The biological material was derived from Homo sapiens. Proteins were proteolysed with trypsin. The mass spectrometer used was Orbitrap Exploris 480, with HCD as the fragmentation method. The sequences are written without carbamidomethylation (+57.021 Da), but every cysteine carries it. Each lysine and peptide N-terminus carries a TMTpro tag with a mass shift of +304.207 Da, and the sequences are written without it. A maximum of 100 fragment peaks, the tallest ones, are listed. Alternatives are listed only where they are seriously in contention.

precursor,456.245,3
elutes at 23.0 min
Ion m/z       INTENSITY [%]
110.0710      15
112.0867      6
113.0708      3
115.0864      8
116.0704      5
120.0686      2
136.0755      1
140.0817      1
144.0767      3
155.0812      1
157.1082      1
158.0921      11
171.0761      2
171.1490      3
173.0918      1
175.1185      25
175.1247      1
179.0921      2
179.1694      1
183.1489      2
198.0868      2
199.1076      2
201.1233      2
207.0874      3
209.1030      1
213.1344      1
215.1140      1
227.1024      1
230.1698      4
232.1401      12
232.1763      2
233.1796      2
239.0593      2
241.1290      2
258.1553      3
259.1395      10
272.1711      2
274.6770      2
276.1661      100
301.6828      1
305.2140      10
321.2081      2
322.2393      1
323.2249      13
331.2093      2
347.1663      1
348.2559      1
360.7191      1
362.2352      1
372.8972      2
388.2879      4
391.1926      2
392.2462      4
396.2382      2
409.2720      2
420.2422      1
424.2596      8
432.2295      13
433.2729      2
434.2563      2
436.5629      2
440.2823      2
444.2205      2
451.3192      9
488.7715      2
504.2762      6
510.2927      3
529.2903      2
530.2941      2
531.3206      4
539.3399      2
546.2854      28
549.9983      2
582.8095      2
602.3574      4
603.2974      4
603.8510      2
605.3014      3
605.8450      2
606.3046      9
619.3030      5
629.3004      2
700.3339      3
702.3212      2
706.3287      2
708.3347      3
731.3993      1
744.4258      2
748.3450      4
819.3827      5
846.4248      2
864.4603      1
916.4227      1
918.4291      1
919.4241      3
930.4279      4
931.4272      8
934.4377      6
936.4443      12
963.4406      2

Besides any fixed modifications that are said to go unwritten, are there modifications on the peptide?
Modified: yes (deamidation on N7).

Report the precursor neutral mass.
A neutral mass of 1365.713 Da follows from (m/z − 1.00728) × 3.

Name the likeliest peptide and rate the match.
SRAEDLN(deam)TR
Certainty: 99%
Competing matches: none close

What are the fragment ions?
175.12	y1
276.17	y2
391.19	y3
504.28	y4
619.30	y5
748.35	y6
819.38	y7
392.25	b1
274.68	b2²⁺
432.23	b5²⁺
488.77	b6²⁺
546.29	b7²⁺
157.11	y1-H2O
158.09	y1-NH3
258.16	y2-H2O
259.14	y2-NH3
531.32	b2-NH3
602.36	b3-NH3
301.68	b3-NH3²⁺
731.40	b4-NH3
846.42	b5-NH3
112.09	immonium R-NH3
305.21	cleaved tag

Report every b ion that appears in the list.
b1, b2, b5, b6 and b7.

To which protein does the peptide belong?
Transmembrane emp24 domain-containing protein 7 (TMED7, Q9Y3B3), residues 177 to 185 (shared; other genes: 1).

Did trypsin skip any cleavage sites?
Missed cleavage count: 1; located after R2.